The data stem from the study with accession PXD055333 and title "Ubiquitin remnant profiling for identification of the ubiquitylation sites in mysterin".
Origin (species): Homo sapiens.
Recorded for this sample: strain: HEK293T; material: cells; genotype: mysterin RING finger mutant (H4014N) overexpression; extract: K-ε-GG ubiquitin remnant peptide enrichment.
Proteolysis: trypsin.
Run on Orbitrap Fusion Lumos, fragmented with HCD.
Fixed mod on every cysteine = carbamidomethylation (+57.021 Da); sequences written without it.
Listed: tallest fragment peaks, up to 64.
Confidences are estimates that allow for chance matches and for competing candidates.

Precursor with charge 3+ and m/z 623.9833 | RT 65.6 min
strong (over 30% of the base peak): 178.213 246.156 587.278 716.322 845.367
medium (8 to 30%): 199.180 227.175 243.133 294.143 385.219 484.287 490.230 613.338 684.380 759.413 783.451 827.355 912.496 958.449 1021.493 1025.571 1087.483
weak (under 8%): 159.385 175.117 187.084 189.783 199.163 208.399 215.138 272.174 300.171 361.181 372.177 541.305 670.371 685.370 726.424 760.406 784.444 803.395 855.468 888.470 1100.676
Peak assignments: {"y1": 175.117, "y2": 246.156, "y3": 361.181, "y4": 490.230, "y5": 587.278, "y5(2+)": 294.143, "y6": 716.322, "y7": 845.367, "y8": 958.449, "y9": 1087.483, "b2": 300.171, "b4": 613.338, "b5": 684.380, "b6": 783.451, "b7": 912.496, "b8": 1025.571, "y7-18": 827.355, "a2": 272.174, "internal EL-28": 215.138, "internal EL": 243.133, "internal ELE": 372.177, "internal K[GG]AA": 385.219, "internal K[GG]AAV": 484.287}
First choice: LWK[GG]AAVELEEPEDAR
Posterior probability: 99%
Elemental formula: C82H128N22O28 | Theoretical neutral mass: 1868.9268 Da | Error: +0.7 ppm | Share of listed intensity explained: 67% | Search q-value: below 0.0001 | From protein: Pre-mRNA-processing factor 6 (PRPF6, O94906) | Taxon: Homo sapiens | Residues whose order the peaks leave open: L1-W2, K3-A4